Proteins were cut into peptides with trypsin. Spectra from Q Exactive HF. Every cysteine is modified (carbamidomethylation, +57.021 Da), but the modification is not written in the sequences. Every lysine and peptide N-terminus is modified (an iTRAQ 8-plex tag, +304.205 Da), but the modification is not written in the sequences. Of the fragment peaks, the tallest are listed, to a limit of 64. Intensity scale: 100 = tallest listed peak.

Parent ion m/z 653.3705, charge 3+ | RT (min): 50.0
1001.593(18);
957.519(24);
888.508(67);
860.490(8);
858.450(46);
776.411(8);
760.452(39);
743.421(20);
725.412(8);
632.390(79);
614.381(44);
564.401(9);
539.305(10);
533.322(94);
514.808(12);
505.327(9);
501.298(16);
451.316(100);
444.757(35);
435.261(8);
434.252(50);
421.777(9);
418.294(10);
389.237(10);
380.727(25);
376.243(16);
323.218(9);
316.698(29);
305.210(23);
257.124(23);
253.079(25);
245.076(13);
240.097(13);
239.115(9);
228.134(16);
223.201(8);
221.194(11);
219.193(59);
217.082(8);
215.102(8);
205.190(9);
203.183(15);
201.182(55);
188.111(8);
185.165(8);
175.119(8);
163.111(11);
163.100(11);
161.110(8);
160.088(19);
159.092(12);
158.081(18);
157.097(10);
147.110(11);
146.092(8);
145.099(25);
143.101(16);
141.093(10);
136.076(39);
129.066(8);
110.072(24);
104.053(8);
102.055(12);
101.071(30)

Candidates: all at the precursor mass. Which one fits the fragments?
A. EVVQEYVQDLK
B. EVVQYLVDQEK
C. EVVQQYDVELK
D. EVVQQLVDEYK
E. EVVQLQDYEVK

D (EVVQQLVDEYK). Looking at matched b and y ions, we get 6 for A, 5 for B, 7 for C, 11 for D and 7 for E.

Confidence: 99%
Ion assignments: y1 (451.316), y2 (614.381), y3 (743.421), y4 (858.450), y5 (957.519), b1 (434.252), b2 (533.322), b3 (632.390), b4 (760.452), b5 (888.508), b6 (1001.593), y3-H2O (725.412), a2 (505.327), int(VD) (215.102), int(DE-CO) (217.082), int(VQ) (228.134), int(DE) (245.076), int(QQ) (257.124), imm(Q) (101.071), imm(E) (102.055), imm(Y) (136.076), cleaved tag (305.210)